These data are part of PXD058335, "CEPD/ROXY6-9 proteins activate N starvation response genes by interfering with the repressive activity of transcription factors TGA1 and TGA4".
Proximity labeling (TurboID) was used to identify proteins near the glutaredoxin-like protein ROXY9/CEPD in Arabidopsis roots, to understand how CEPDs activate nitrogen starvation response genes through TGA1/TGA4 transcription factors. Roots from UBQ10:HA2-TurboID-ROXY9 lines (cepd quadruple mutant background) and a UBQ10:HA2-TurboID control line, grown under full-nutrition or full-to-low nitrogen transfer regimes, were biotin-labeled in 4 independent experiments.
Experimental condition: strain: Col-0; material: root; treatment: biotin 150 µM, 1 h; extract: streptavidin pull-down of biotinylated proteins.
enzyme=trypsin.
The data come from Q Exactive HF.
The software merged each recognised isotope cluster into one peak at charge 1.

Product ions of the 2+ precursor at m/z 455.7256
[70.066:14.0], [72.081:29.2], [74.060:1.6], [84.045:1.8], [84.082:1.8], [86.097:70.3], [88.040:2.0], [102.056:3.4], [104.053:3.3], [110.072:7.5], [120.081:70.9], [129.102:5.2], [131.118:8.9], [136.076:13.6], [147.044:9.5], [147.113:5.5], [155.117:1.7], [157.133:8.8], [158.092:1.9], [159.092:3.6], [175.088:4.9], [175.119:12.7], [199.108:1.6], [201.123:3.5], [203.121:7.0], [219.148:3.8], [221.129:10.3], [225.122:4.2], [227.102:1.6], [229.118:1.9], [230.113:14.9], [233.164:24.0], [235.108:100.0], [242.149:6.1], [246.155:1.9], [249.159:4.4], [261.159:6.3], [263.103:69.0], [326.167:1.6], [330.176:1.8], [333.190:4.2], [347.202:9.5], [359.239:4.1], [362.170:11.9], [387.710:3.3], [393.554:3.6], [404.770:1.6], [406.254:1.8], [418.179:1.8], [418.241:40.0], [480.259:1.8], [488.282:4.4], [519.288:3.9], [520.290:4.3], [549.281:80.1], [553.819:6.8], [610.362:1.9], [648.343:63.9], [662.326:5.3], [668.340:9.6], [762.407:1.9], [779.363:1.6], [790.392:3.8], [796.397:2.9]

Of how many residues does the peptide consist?
8 residues long.

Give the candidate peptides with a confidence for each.
DFVMAATR
Probability: 99%

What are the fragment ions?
[(235.108, "a2"), (549.281, "y5"), (120.081, "immonium F"), (263.103, "b2"), (648.343, "y6"), (418.241, "y4"), (72.081, "immonium V"), (175.119, "y1"), (362.170, "b3"), (347.202, "y3"), (104.053, "immonium M"), (88.040, "a1"), (158.092, "y1-NH3"), (330.176, "y3-NH3"), (74.060, "immonium T")]